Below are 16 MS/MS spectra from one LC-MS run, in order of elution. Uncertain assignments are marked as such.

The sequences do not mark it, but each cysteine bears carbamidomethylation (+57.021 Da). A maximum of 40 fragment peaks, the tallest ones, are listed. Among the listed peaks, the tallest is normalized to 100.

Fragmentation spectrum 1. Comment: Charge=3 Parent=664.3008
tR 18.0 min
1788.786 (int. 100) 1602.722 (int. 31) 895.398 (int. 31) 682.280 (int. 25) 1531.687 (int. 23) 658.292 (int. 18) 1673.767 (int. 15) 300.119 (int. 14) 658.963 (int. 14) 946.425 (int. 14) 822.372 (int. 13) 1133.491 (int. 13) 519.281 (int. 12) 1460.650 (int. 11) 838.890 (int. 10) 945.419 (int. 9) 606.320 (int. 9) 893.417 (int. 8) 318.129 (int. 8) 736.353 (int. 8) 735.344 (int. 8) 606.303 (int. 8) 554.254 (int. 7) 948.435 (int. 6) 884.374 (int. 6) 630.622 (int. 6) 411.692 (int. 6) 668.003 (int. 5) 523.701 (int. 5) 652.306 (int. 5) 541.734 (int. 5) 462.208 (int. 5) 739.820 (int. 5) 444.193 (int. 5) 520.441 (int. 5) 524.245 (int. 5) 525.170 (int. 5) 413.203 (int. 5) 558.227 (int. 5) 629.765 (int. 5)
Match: TTDAAASHEVDASESEAATK [secure]
Marked peaks:
  519.281 y5+
  606.303 y6+
  735.344 y7+
  822.372 y8+
  411.692 y8++
  893.417 y9+
  554.254 y11++
  1460.650 y14+
  1531.687 y15+
  1602.722 y16+
  1673.767 y17+
  1788.786 y18+
  945.419 y19++
  318.129 b3+
  884.374 b9+
  300.119 b3-H2O+
  658.292 precursor-H2O+++

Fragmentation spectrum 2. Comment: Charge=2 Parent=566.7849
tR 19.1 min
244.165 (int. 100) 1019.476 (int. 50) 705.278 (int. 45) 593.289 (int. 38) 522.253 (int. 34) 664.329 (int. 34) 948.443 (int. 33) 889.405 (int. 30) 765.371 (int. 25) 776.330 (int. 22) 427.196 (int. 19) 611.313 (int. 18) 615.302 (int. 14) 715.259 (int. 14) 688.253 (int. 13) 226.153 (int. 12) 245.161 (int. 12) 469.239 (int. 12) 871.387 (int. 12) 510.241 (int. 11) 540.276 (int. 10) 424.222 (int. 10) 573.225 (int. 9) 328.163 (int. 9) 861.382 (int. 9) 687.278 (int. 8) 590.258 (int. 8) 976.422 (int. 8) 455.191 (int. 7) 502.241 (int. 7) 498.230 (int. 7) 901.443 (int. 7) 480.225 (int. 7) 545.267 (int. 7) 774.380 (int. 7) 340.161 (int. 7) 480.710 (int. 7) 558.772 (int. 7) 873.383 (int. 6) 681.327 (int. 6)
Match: LAS[Dehydrated]NTAAYDPK [probable]
Marked peaks:
  244.165 y2+
  522.253 y4+
  593.289 y5+
  664.329 y6+
  765.371 y7+
  948.443 y9+
  1019.476 y10+
  510.241 y10++
  469.239 b5+
  540.276 b6+
  611.313 b7+
  774.380 b8+
  889.405 b9+
  871.387 b9-H2O+
  226.153 a3+

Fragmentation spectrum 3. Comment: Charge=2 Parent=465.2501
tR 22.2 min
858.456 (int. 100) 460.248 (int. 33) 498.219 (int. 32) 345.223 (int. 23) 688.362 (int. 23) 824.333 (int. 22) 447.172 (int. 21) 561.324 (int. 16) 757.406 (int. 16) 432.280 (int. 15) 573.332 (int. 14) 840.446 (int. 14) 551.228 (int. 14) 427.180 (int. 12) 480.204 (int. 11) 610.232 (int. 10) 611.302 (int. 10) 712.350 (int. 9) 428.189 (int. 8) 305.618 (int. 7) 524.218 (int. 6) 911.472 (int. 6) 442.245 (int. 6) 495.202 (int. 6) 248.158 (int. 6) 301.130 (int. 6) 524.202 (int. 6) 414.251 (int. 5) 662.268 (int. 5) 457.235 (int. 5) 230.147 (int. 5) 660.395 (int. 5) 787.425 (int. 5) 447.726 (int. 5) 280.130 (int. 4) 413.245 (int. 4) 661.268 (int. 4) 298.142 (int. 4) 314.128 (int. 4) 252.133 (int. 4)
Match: AES[Dehydrated]VEALTK [uncertain]; alternatively AE[Dehydrated]SVEALTK [outside chance]
Positional isomers that this scan does not fully resolve.
Marked peaks for the first candidate:
  248.158 y2+
  432.280 y4+
  561.324 y5+
  660.395 y6+
  858.456 y8+
  498.219 b5+
  230.147 y2-H2O+
  840.446 y8-H2O+
  480.204 b5-H2O+
  427.180 int ES[Dehydrated]VE

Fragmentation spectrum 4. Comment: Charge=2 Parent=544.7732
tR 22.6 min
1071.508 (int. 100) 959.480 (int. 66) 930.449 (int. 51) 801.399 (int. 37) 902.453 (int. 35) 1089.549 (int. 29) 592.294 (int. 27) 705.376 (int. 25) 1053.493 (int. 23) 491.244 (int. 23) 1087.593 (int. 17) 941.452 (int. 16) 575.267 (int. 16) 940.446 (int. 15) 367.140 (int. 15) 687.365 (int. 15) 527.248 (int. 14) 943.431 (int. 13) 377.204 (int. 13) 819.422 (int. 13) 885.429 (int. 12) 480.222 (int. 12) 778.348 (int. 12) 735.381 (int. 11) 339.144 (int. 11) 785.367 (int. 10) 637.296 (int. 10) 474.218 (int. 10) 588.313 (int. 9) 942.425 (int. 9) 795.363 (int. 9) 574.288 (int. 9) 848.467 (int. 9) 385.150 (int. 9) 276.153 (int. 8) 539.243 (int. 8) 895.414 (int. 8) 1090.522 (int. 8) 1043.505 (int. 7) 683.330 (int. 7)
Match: WT[Dehydrated]NLTNTEK [probable]
Marked peaks:
  276.153 y2+
  377.204 y3+
  491.244 y4+
  592.294 y5+
  705.376 y6+
  819.422 y7+
  902.453 y8+
  942.425 b8+
  474.218 y4-NH3+
  574.288 y5-H2O+
  575.267 y5-NH3+
  687.365 y6-H2O+
  801.399 y7-H2O+
  885.429 y8-NH3+
  367.140 b3-NH3+
  480.222 b4-NH3+
  795.363 b7-H2O+

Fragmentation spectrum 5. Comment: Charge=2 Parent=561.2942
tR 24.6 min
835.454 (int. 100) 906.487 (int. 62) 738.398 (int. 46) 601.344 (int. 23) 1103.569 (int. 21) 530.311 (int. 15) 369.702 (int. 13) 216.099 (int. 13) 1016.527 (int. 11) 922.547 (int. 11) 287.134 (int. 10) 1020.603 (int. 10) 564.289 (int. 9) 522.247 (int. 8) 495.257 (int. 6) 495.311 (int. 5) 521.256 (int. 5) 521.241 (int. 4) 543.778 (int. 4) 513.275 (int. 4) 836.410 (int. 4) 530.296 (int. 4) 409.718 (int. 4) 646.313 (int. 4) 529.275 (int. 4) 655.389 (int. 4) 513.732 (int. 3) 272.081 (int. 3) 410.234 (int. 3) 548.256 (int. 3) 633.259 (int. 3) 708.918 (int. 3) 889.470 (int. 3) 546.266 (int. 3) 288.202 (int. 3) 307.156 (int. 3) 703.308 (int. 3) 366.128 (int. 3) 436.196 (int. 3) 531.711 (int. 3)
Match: SQAPHAQNLR [secure]
Marked peaks:
  288.202 y2+
  530.311 y4+
  601.344 y5+
  738.398 y6+
  369.702 y6++
  835.454 y7+
  906.487 y8+
  216.099 b2+
  287.134 b3+
  521.241 b5+
  513.275 y4-NH3+
  409.718 y7-NH3++
  889.470 y8-NH3+
  703.308 b7-NH3+
  548.256 int PHAQN

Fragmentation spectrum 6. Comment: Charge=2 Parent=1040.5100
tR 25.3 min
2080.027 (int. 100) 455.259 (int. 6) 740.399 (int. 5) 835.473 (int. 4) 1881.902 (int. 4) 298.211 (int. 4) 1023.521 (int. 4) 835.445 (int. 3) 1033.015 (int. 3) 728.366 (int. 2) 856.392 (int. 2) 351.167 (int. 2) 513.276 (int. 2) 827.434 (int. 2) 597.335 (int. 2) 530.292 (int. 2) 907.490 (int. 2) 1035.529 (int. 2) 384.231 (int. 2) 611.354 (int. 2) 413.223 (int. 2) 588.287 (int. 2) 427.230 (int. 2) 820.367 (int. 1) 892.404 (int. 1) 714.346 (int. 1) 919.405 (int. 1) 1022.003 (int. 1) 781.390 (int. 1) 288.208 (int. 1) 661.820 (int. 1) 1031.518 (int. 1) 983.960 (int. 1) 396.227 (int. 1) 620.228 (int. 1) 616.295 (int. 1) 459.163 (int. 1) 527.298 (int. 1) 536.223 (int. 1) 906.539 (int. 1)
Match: VVVAGGQESMSQ[Deamidated]APHAQNLR [uncertain]; alternatively VVVAGGQESMSQAPHAQN[Deamidated]LR [outside chance]; alternatively VVVAGGQESMSQAPHAQ[Deamidated]NLR [outside chance]
Positional isomers that this scan does not fully resolve.
Marked peaks for the first candidate:
  288.208 y2+
  835.445 y7+
  1035.529 y9+
  856.392 y16++
  1881.902 y18+
  298.211 b3+
  611.354 b7+
  740.399 b8+
  827.434 b9+
  513.276 y4-NH3+
  661.820 y12-H2O++
  1031.518 precursor-H2O++
  2080.027 precursor+

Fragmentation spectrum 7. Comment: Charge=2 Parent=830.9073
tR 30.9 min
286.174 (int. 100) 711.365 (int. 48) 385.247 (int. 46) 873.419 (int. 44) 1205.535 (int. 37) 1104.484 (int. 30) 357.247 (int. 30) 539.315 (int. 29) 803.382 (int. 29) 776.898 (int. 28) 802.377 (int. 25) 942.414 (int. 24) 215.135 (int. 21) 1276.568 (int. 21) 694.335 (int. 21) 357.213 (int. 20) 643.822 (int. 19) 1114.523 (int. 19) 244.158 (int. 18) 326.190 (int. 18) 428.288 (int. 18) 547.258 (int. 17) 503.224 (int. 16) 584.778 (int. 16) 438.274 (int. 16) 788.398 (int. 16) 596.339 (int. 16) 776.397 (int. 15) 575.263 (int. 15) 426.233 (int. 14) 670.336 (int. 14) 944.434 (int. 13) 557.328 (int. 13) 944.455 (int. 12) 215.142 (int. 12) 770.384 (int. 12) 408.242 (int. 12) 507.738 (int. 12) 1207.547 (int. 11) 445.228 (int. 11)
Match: TLAVATCAACT[Dehydrated]VTDPK [outside chance]; alternatively TLAVATCAACTVT[Dehydrated]DPK [outside chance]; alternatively TLAVATCAACTVTD[Dehydrated]PK [outside chance]
Positional isomers that this scan does not fully resolve.
Marked peaks for the first candidate:
  802.377 y7+
  873.419 y8+
  944.455 y9+
  1104.484 y10+
  1205.535 y11+
  1276.568 y12+
  215.142 b2+
  286.174 b3+
  385.247 b4+
  557.328 b6+
  788.398 b8+
  438.274 b5-H2O+
  539.315 b6-H2O+
  770.384 b8-H2O+

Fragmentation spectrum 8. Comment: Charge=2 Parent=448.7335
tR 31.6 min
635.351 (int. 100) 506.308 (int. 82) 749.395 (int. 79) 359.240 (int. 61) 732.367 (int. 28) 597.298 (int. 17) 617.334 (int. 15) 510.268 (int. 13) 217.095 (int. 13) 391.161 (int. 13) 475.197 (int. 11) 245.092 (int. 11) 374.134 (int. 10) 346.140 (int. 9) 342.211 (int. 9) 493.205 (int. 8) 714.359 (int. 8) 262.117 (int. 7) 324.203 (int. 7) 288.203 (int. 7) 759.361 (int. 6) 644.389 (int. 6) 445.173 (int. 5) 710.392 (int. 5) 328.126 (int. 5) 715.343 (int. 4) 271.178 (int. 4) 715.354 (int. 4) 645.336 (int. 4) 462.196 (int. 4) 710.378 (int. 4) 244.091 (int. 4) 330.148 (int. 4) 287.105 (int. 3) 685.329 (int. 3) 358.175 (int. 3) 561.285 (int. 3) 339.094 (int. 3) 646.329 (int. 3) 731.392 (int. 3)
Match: FNEFAIR [secure]
Marked peaks:
  288.203 y2+
  359.240 y3+
  506.308 y4+
  635.351 y5+
  749.395 y6+
  262.117 b2+
  391.161 b3+
  271.178 y2-NH3+
  342.211 y3-NH3+
  617.334 y5-H2O+
  732.367 y6-NH3+
  245.092 b2-NH3+
  374.134 b3-NH3+
  244.091 int NE
  462.196 int NEFA

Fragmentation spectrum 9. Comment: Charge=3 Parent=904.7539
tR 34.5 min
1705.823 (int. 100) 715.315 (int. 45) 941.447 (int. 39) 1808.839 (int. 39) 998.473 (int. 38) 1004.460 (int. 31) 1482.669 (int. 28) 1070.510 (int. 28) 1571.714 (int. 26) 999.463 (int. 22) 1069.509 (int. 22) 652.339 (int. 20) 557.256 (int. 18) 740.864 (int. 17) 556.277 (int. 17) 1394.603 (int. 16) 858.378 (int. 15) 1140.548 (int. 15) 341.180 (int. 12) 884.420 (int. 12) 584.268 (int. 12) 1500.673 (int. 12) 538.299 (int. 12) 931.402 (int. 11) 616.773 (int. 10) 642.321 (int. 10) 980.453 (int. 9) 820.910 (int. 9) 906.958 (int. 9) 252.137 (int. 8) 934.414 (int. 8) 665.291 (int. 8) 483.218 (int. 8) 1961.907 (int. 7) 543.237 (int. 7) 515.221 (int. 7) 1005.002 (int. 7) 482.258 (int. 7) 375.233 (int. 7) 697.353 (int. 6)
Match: VDVN[Deamidated]QGTTDVDSPTAAAAGGTMNYVTR [uncertain]; alternatively VDVNQ[Deamidated]GTTDVDSPTAAAAGGTMNYVTR [outside chance]; alternatively VDVNQGTTDVDSPTAAAAGGTMNYVTR isolated at M+1 [outside chance]
Marked peaks for the first candidate:
  375.233 y3+
  538.299 y4+
  652.339 y5+
  884.420 y7+
  941.447 y8+
  998.473 y9+
  1069.509 y10+
  1140.548 y11+
  740.864 y15++
  999.463 y20++
  557.256 b5+
  715.315 b7+
  931.402 b9+
  980.453 y9-H2O+
  341.180 int PTAA
  1070.510 y10+ 13C

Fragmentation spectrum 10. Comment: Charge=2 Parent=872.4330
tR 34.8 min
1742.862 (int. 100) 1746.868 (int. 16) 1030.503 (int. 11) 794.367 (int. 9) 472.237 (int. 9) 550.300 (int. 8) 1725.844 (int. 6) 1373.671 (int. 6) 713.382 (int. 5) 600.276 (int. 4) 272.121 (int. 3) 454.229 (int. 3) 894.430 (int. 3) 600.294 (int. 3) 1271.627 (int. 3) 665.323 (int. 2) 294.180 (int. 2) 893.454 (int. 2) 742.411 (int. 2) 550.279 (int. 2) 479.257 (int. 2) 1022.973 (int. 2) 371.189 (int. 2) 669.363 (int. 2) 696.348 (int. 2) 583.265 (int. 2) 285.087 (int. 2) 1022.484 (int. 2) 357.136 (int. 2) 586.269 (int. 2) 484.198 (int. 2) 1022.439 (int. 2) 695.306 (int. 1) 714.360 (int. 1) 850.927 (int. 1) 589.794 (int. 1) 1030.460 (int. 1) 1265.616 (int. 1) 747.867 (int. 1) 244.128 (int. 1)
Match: DGVVTQ[Deamidated]LHVEDAGQFK [uncertain]; alternatively DGVVTQLHVEDAGQFK isolated at M+1 [outside chance]
Deamidation and a 13C precursor both add about 1 Da.
Marked peaks for the first candidate:
  294.180 y2+
  479.257 y4+
  550.300 y5+
  665.323 y6+
  794.367 y7+
  1030.503 y9+
  1373.671 y12+
  272.121 b3+
  371.189 b4+
  472.237 b5+
  714.360 b7+
  1265.616 b12+
  454.229 b5-H2O+
  583.265 b6-H2O+
  696.348 b7-H2O+
  244.128 a3+

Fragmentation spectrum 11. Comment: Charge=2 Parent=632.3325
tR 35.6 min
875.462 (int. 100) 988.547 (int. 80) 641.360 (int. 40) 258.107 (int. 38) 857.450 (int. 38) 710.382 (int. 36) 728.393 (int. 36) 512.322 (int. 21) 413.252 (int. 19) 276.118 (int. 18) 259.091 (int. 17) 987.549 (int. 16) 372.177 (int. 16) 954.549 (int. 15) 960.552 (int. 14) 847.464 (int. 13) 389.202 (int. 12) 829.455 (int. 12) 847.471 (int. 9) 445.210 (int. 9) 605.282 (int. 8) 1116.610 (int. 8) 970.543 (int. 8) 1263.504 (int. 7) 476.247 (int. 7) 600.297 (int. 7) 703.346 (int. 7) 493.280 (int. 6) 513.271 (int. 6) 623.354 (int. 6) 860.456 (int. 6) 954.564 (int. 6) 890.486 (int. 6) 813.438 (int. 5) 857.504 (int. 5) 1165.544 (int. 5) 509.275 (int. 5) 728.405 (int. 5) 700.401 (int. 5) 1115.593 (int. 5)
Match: KQGVVESFLQE [secure]
Marked peaks:
  276.118 y2+
  389.202 y3+
  413.252 b4+
  512.322 b5+
  641.360 b6+
  728.393 b7+
  875.462 b8+
  988.547 b9+
  1116.610 b10+
  258.107 y2-H2O+
  259.091 y2-NH3+
  372.177 y3-NH3+
  623.354 b6-H2O+
  710.382 b7-H2O+
  857.450 b8-H2O+
  970.543 b9-H2O+
  700.401 a7+
  847.464 a8+
  960.552 a9+
  476.247 int SFLQ

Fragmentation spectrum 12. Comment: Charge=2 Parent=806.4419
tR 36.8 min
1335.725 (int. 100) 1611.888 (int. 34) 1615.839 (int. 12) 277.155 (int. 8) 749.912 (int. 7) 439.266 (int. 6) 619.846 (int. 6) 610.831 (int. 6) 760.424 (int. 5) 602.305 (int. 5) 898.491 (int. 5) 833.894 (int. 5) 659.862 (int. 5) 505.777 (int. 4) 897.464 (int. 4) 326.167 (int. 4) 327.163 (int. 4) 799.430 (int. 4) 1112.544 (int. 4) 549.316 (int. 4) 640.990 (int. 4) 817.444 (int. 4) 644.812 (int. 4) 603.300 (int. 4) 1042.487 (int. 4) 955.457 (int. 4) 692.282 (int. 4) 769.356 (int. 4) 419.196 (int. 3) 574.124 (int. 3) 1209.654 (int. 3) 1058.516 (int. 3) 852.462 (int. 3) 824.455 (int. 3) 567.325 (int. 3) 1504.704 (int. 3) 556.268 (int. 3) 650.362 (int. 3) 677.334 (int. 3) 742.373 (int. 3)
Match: LYPVELHIAGDGSLK [outside chance]
Marked peaks:
  760.424 y8+
  897.464 y9+
  505.777 y10++
  619.846 y12++
  1335.725 y13+
  749.912 y14++
  277.155 b2+
  852.462 b7+
  610.831 y12-H2O++
  659.862 y13-NH3++

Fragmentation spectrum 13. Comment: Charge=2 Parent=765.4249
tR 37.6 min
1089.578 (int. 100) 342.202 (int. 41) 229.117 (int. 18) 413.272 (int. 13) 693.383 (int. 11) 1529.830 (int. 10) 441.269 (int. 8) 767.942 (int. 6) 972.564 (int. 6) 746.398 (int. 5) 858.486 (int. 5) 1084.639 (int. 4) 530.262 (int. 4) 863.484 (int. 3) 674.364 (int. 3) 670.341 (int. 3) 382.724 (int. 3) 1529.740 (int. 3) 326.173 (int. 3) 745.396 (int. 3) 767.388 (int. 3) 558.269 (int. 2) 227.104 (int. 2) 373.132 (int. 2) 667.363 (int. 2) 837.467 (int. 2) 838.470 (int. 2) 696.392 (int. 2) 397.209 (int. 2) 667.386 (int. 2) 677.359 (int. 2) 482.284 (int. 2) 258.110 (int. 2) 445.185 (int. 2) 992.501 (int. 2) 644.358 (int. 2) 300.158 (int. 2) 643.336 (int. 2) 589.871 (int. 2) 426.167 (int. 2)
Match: VELVPEVAPNHVAR [probable]
Marked peaks:
  482.284 y4+
  693.383 y6+
  863.484 y8+
  1089.578 y10+
  229.117 b2+
  342.202 b3+
  441.269 b4+
  667.363 b6+
  837.467 b8+
  413.272 a4+
  227.104 int PE
  326.173 int VPE
  397.209 int PEVA
  838.470 b8+ 13C

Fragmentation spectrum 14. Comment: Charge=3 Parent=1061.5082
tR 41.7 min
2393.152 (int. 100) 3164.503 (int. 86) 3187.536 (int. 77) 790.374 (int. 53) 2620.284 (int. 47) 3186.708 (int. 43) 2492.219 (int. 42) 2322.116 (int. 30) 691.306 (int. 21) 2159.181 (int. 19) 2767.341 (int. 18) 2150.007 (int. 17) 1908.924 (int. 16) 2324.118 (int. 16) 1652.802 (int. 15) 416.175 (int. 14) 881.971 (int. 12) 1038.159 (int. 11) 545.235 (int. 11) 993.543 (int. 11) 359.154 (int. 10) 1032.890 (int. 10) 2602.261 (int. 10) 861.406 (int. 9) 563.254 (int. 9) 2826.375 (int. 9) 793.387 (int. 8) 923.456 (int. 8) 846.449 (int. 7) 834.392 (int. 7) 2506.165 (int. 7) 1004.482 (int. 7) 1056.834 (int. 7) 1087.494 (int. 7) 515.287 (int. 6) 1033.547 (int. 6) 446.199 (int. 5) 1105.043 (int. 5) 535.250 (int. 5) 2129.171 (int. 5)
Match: ATDAGFQVANDALQLHGGYGYLQDYPLER [probable]
Marked peaks:
  1033.547 y8+
  834.392 y14++
  1908.924 y16+
  2322.116 y20+
  2393.152 y21+
  2492.219 y22+
  2620.284 y23+
  2767.341 y24+
  359.154 b4+
  416.175 b5+
  563.254 b6+
  691.306 b7+
  790.374 b8+
  861.406 b9+
  1652.802 b16+
  2150.007 b21+
  2506.165 b24+
  2602.261 y23-H2O+
  545.235 b6-H2O+
  535.250 a6+

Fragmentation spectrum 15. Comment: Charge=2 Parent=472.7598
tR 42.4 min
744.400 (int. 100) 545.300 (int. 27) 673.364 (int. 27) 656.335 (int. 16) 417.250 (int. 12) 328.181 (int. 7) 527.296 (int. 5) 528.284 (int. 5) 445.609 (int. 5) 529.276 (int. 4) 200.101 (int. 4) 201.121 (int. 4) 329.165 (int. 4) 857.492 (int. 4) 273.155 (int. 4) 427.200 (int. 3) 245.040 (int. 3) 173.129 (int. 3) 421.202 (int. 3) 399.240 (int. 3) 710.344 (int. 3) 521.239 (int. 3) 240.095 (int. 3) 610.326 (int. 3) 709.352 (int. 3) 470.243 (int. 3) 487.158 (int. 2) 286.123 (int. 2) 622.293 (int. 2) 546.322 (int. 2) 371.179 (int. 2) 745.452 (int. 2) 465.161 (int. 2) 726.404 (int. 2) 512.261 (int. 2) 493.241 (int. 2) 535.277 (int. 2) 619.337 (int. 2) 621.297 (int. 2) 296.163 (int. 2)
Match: SIAQQLER [secure]
Marked peaks:
  417.250 y3+
  545.300 y4+
  273.155 y4++
  673.364 y5+
  744.400 y6+
  857.492 y7+
  201.121 b2+
  528.284 b5+
  399.240 y3-H2O+
  527.296 y4-H2O+
  656.335 y5-NH3+
  328.181 y5-H2O++
  173.129 a2+

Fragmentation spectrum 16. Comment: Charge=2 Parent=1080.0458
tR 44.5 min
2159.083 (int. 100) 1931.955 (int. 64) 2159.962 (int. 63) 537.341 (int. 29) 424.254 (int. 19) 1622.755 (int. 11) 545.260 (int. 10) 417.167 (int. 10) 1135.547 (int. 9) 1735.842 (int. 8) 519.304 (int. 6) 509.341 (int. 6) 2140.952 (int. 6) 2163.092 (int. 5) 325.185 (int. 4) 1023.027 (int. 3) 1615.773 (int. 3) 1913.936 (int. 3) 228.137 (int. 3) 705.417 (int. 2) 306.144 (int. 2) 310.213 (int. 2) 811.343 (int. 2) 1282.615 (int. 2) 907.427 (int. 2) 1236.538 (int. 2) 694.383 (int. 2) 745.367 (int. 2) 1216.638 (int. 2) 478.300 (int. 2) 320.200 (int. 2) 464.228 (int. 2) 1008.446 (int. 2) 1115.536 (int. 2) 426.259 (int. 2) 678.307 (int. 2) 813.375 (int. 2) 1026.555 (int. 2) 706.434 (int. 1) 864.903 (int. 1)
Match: NLPVLPAGDFPVMSSDGLSSR [probable]
Marked peaks:
  1135.547 y11+
  1282.615 y12+
  1622.755 y16+
  1735.842 y17+
  1931.955 y19+
  1023.027 y20++
  228.137 b2+
  325.185 b3+
  424.254 b4+
  537.341 b5+
  1913.936 y19-H2O+
  2159.083 precursor+
  310.213 int LPV

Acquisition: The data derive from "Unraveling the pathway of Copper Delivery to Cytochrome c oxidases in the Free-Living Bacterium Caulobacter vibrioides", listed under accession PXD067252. This sample is of Caulobacter vibrioides NA1000 origin. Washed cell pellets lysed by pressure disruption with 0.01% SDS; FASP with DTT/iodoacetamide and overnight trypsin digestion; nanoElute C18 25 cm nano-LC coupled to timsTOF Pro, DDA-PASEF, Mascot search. Sample conditions: strain: NA1000; material: whole cells. Enzyme: trypsin. Recorded on timsTOF Pro.